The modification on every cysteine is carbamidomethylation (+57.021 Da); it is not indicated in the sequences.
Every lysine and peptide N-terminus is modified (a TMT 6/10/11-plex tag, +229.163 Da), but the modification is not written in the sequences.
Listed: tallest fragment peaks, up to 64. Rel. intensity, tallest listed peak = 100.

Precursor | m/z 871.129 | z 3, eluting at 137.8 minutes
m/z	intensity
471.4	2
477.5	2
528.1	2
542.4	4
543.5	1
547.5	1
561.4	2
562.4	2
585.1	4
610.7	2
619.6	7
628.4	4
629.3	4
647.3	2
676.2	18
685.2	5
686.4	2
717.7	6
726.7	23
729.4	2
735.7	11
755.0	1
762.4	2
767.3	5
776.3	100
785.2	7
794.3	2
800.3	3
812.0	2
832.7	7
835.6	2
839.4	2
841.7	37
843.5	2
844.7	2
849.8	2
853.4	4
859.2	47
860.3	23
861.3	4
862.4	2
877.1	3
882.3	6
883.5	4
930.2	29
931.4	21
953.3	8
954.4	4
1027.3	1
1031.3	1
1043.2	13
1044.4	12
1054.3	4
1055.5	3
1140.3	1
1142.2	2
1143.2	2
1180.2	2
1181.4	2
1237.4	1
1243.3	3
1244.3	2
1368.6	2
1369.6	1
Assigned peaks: 859.2: y7, 930.2: y8, 1043.2: y9, 1243.3: y11, 629.3: b4, 882.3: b7, 953.3: b8, 1054.3: b9, 628.4: b12++, 735.7: b14++, 841.7: b16++, 676.2: b13-H2O++ or b13-NH3++, 726.7: b14-H2O++ or b14-NH3++, 776.3: b15-H2O++ or b15-NH3++, 860.3: y7 M+1, 883.5: b7 M+1, 931.4: y8 M+1, 954.4: b8 M+1, 1055.5: b9 M+1, 1244.3: y11 M+1
Sequence: QIASGPVATGGSITVLAPDSCQPR (0.99)
Modified residues: only the fixed ones
Elemental formula: C108[13C]4H188N31[15N]O37S
Calculated mass: 2610.3638 Da
Matched intensity: 75%
Backbone bonds with an ion: 10 of 23

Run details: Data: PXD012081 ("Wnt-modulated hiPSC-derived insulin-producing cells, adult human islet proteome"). Sample species: Homo sapiens. The sample: run type: fraction series; material: hiPSC-derived pancreatic endocrine cells and adult pancreatic islets (mixed in TMT pool); extract: basic pH reversed-phase peptide fraction. Peptides were generated by digestion with trypsin. MS/MS on Orbitrap Fusion, fragmentation by CID. Fragment m/z values are accurate only to about 0.5.